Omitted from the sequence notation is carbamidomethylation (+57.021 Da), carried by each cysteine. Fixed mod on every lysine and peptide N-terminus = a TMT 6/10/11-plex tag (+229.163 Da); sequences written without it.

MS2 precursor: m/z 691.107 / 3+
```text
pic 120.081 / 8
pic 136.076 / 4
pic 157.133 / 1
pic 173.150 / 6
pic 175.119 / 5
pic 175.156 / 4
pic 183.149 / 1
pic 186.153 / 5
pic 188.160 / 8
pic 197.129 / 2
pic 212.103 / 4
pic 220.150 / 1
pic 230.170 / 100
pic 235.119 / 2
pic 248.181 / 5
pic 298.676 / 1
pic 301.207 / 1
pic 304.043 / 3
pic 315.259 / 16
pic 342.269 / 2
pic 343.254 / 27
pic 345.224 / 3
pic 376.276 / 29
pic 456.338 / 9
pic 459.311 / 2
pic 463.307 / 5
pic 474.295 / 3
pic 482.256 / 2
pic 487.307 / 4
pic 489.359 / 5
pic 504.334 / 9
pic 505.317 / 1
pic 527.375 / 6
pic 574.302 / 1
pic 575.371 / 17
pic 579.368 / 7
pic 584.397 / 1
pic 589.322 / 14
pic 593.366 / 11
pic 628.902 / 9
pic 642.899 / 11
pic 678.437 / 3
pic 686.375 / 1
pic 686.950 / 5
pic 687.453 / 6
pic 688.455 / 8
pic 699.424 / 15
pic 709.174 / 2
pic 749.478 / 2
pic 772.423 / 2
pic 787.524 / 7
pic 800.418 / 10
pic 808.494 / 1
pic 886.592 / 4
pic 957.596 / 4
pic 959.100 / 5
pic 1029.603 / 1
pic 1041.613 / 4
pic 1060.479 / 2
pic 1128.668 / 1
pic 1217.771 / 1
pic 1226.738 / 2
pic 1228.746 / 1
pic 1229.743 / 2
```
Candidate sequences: {"IIAGDKEVVIAQK": "99%"}
PTMs: only the fixed ones; Matched intensity: 65%; Bond coverage: 11 of 12; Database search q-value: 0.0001; From protein: Protein transport protein Sec31A (Sec31a, Q3UPL0); Location: 106-118; Taxon: Mus musculus; Neutral mass: 2070.299 Da
Matched peaks: 230.170 whole tag | 315.259 a1 | 343.254 b1 | 376.276 y1 | 456.338 b2 | 487.307 y2-NH3 | 504.334 y2 | 527.375 b3 | 575.371 y3 | 584.397 b4 | 593.366 b7^2 | 642.899 b8^2 | 678.437 y8-NH3^2 | 686.950 y8^2 | 687.453 y8^2+i | 688.455 y4 | 699.424 b5 | 787.524 y5 | 808.494 y11^2 | 886.592 y6

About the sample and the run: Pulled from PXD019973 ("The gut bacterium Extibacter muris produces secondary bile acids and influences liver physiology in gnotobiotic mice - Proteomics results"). Source species: Mus musculus. Recorded for this sample: material: liver. Digestion of the proteins employed trypsin. Which instrument? Q Exactive HF.